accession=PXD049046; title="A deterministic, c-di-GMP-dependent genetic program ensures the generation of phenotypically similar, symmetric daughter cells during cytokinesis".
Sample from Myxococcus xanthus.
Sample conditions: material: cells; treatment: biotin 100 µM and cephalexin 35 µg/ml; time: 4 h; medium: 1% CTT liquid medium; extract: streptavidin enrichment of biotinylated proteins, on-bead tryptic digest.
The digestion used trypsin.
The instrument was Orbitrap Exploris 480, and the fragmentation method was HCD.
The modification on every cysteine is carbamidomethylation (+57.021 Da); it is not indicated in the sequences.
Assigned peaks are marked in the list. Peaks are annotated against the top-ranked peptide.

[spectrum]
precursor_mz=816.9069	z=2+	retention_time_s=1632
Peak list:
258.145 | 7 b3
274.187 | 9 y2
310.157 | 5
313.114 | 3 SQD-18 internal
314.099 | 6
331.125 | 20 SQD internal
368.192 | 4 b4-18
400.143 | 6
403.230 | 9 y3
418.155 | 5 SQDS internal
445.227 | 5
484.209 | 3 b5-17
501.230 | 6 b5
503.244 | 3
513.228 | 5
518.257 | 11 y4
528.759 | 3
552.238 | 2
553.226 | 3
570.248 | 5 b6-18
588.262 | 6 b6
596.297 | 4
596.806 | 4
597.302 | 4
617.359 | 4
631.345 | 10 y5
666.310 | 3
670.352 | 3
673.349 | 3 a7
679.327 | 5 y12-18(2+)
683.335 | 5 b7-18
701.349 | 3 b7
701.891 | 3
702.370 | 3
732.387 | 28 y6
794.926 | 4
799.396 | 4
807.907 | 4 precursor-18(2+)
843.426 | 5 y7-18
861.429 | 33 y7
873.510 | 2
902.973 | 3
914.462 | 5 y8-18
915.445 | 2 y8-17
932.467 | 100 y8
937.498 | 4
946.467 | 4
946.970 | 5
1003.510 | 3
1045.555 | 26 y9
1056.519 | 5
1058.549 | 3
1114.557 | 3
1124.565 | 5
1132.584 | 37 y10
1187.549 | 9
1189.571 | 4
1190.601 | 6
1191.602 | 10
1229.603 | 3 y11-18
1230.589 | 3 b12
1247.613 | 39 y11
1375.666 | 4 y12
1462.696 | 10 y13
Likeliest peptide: GISQDSIAETLDEVR
How sure: very strong
Not ruled out: none close
Modified residues: none | Chemical formula: C67H113N19O28 | Error: -0.6 ppm | Matched intensity: 75% | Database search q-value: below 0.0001 | Order not shown by the fragments: G1-I2, V14-R15